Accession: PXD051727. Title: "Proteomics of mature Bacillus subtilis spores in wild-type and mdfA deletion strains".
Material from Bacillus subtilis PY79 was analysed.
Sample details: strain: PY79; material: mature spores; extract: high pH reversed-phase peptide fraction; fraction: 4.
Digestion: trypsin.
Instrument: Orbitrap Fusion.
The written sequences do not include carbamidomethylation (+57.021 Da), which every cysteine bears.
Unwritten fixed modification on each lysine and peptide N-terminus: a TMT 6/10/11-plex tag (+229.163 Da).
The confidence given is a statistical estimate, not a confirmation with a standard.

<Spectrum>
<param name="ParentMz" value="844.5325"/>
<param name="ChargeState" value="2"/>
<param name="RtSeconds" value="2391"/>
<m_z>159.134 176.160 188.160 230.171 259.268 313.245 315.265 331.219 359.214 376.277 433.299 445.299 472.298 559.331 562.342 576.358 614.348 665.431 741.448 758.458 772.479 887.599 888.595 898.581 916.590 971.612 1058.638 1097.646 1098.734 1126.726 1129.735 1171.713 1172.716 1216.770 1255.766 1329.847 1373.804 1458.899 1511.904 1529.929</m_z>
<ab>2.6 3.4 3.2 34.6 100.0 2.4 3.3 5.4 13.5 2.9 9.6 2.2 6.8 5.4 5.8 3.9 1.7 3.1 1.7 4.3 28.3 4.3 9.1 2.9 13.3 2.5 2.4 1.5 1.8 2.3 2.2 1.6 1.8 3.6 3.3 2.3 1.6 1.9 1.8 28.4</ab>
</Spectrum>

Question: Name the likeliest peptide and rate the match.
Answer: EISKPIEGK
Certainty: high
Lower-ranked matches: n/a

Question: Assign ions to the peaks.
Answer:
intact tag 230.171
a1 331.219
b1 359.214
y1 376.277
y2 433.299
b2 472.298
b3 559.331
y3 562.342
y8^2 665.431
y5 772.479
a4 888.595
b4-18 898.581
b4 916.590
a6 1098.734
b6 1126.726
y6 1129.735
y7 1216.770
b7 1255.766
y8 1329.847

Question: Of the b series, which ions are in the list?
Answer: b1, b2, b3, b4, b6 and b7.